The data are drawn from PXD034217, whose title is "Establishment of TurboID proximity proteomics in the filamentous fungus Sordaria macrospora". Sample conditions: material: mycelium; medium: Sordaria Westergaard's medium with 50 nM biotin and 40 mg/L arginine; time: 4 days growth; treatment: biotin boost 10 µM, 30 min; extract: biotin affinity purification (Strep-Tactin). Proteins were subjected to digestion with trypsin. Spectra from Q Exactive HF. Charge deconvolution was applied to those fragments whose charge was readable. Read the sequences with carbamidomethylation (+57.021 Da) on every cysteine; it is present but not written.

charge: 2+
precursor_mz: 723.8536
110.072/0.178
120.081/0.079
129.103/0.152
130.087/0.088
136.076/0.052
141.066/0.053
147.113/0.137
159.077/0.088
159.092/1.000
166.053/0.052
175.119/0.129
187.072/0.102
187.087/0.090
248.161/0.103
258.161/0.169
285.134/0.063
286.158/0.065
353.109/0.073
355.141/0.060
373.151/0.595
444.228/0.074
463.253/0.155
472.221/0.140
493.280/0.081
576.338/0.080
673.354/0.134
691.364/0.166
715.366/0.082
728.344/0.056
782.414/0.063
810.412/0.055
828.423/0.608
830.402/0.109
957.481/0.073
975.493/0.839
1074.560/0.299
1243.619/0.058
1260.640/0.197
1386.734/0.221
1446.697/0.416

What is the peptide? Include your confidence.
#1 GEWVFHS(fo)IGGTTK (90%)

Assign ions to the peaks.
110.072: imm H
120.081: imm F
129.103: y1-18
130.087: y1-17
147.113: y1
159.077: a2
159.092: imm W
187.072: b2
248.161: y2
258.161: int(WV-28)
285.134: int(FH)
286.158: int(WV)
355.141: b3-18
373.151: b3
444.228: a4
463.253: y5
472.221: b4
576.338: y6
673.354: y7-18
691.364: y7
810.412: y8-18
828.423: y8
957.481: y9-18
975.493: y9
1074.560: y10
1243.619: y11-17
1260.640: y11
1446.697: precursor

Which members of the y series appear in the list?
y1, y2, y5, y6, y7, y8, y9, y10 and y11.